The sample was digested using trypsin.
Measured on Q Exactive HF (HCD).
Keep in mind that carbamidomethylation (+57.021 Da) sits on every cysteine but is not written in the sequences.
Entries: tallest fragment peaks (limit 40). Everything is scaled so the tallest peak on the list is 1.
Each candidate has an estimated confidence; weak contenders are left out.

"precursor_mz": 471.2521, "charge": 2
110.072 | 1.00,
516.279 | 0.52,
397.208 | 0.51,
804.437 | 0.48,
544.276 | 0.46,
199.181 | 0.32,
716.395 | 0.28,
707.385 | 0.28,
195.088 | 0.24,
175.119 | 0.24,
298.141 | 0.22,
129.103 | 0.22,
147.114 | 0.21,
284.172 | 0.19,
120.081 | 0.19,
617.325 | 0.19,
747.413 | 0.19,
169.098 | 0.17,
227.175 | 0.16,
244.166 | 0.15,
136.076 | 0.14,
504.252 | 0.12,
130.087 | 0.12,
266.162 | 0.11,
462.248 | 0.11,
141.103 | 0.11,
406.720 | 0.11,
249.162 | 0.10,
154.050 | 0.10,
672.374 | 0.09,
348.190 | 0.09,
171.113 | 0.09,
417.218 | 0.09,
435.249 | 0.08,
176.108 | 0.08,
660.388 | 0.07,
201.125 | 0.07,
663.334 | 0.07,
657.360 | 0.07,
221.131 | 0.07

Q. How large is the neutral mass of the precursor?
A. Computed: 940.490 Da. Method: (m/z − 1.00728) × 2.

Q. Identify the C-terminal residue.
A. Residue: arginine (R).

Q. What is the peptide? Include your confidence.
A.
1) HGSWVISR, probability 0.99

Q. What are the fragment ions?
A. 110.072 immonium H, 804.437 y7, 195.088 b2, 175.119 y1, 747.413 y6, 462.248 parent-H2O^2, 660.388 y5
Probable co-eluting peptide: LLVTPASGGK (2+), giving 147.114 y1, 227.175 b2, 348.190 y4, 516.279 y6, 617.325 y7, 716.395 y8